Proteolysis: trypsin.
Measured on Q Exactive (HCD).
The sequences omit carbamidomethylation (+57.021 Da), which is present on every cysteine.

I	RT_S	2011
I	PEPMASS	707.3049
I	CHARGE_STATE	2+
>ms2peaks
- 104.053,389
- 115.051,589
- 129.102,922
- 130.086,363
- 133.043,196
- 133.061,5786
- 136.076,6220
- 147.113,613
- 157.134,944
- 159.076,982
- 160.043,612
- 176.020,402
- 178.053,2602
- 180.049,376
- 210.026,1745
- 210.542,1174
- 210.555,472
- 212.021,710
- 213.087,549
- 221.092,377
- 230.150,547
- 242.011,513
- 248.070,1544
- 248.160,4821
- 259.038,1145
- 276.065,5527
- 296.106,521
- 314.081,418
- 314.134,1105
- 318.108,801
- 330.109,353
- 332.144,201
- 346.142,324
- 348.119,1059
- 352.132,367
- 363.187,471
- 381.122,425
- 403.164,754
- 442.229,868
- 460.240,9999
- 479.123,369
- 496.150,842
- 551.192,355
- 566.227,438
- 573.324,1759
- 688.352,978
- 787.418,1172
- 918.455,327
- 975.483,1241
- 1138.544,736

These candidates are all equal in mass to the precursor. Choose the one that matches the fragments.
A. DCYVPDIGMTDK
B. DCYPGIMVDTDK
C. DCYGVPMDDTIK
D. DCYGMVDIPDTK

Answer: D (DCYGMVDIPDTK). Matching the b and y ions to the spectrum gives 5 for A, 5 for B, 6 for C and 12 for D.

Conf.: almost certain
Labelled peaks: immonium M = 104.053; y1-H2O = 129.102; y1-NH3 = 130.086; immonium C(cam) = 133.043; immonium Y = 136.076; y1 = 147.113; int PD = 213.087; int YG = 221.092; y2-H2O = 230.150; a2 = 248.070; y2 = 248.160; b2 = 276.065; int PDT = 314.134; int MVD = 346.142; int YGM = 352.132; y3 = 363.187; int CYG = 381.122; int GMVD = 403.164; y4-H2O = 442.229; y4 = 460.240; b4 = 496.150; y5 = 573.324; y6 = 688.352; y7 = 787.418; y8 = 918.455; y9 = 975.483; y10 = 1138.544